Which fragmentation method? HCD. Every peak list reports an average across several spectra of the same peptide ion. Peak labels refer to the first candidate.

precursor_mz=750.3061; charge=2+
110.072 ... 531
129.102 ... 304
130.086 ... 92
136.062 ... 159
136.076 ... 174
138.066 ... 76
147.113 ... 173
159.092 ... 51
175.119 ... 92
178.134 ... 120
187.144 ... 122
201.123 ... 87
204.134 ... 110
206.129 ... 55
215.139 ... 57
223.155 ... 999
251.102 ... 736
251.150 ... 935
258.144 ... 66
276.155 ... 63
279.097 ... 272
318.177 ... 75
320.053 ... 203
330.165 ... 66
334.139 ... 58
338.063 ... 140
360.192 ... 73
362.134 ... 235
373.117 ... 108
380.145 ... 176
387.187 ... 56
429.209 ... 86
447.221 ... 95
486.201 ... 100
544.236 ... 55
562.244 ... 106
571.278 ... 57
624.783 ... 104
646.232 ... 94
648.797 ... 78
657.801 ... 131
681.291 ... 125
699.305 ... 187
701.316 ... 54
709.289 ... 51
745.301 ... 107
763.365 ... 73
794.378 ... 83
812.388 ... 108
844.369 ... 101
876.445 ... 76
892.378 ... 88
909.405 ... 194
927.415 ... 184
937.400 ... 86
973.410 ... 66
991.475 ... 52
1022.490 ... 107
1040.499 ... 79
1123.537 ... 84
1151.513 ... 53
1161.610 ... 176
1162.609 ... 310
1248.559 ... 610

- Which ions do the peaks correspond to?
  - imm(H), 110.072
- y(1)-H2O+, 129.102
- y(1)-NH3+, 130.086
- imm(Y), 136.076
- y(1)+, 147.113
- y(2)+, 204.134
- a(2)+, 251.102
- b(2)+, 279.097
- y(3)+, 318.177
- b(3)-H3PO4+, 362.134
- y(4)-H2O+, 429.209
- y(4)+, 447.221
- y(5)-H2O+, 544.236
- y(5)+, 562.244
- y(6)-H2O+, 681.291
- y(6)+, 699.305
- prec-H3PO4++, 701.316
- y(7)-H2O+, 794.378
- y(7)+, 812.388
- y(8)-H2O+, 909.405
- y(8)+, 927.415
- y(9)-H2O+, 1022.490
- y(9)+, 1040.499
- y(10)-H3PO4+, 1123.537

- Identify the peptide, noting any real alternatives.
  1. DYT(+79.97)LDIHDENGK, probability 99%